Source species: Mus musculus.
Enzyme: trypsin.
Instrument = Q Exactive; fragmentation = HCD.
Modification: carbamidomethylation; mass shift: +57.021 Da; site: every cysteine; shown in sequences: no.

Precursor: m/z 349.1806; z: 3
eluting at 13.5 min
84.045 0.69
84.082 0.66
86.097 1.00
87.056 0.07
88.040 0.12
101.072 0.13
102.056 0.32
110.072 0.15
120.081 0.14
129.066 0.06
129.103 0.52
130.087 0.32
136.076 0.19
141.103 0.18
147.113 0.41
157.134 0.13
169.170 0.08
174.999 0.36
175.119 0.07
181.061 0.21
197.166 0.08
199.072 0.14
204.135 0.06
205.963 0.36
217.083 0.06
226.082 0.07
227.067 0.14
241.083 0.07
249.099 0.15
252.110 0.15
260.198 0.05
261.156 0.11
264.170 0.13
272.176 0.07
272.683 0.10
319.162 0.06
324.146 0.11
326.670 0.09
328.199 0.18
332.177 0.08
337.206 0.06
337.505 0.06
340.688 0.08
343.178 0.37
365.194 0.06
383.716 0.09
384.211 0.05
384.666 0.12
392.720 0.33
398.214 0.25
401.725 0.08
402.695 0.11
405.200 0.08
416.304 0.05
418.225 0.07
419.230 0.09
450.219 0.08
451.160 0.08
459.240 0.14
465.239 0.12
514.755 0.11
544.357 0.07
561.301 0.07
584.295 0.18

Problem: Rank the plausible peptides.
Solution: QDEEQRLK
Confidence in the match: very strong

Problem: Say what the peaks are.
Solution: 84.045 is immonium E-H2O | 84.082 is immonium K-NH3 | 86.097 is immonium L/I | 88.040 is immonium D | 101.072 is a1 | 102.056 is immonium E | 129.103 is y1-H2O | 130.087 is y1-NH3 | 147.113 is y1 | 226.082 is b2-H2O | 227.067 is b2-NH3 | 260.198 is y2 | 264.170 is y4-NH3++ | 272.683 is y4++ | 328.199 is y5-H2O++ | 337.206 is y5++ | 343.178 is prec-H2O+++ | 384.666 is b6-H2O++ | 392.720 is y6-H2O++ | 401.725 is y6++ | 450.219 is b7++ | 459.240 is y7++ | 544.357 is y4

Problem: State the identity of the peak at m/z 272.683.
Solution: The ion at m/z 272.683 is y4++, corresponding to the last 4 residues (QRLK), charge 2+.